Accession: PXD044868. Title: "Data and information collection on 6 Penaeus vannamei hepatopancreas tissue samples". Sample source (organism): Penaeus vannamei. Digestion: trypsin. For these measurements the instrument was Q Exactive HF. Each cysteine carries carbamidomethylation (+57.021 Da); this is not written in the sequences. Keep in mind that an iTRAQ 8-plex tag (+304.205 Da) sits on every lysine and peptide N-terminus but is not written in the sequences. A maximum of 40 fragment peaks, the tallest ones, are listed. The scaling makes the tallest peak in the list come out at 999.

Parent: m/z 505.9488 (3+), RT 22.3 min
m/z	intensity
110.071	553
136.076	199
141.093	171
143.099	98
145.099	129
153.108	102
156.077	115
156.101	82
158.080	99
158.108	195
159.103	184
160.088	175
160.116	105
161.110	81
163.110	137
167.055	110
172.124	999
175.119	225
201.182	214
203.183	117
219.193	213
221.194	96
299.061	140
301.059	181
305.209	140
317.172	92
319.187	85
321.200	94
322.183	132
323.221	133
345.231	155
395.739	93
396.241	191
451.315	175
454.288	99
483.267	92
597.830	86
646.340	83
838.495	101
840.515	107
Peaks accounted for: no ion series assigned
Putative peptide: not identified